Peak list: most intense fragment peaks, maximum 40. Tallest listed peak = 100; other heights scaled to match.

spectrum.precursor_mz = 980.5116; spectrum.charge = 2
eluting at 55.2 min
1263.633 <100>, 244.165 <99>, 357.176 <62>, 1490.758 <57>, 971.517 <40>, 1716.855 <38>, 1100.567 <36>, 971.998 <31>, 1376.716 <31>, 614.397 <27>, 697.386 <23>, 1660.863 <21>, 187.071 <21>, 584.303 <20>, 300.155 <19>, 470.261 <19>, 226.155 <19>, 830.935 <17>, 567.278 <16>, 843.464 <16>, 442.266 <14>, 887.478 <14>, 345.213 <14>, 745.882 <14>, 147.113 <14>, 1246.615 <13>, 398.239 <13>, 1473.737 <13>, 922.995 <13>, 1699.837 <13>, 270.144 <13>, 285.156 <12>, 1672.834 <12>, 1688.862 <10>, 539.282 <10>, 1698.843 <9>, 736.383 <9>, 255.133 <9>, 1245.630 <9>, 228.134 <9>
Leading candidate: DALGLNIYEQNDRLTPK (0.99)
PTMs: none
Intensity explained: 95%
Protein match: Moesin (MSN, P26038)
Residues: 221-237
Neutral mass: 1959.009 Da
What each peak is: 147.113 y1; 187.071 b2; 226.155 y2-H2O; 228.134 int. LN; 244.165 y2; 285.156 int. GLN; 300.155 b3; 345.213 y3; 357.176 b4; 398.239 int. LGLN; 442.266 a5; 470.261 b5; 567.278 b6-NH3; 584.303 b6; 614.397 y5; 697.386 b7; 745.882 y12^2; 830.935 y14^2; 843.464 y7; 887.478 y15^2; 922.995 y16^2; 971.517 y8; 971.998 p-NH3^2; 1100.567 y9; 1245.630 y10-H2O; 1246.615 y10-NH3; 1263.633 y10; 1376.716 y11; 1473.737 y12-NH3; 1490.758 y12; 1660.863 y14; 1688.862 a15; 1698.843 b15-H2O; 1699.837 b15-NH3; 1716.855 b15

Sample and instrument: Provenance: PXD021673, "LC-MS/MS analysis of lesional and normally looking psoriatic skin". The origin of the sample is Homo sapiens. The sample: material: healthy skin; clinical group: healthy volunteer. enzyme=trypsin. Spectra were acquired by HCD fragmentation; the instrument was Q Exactive.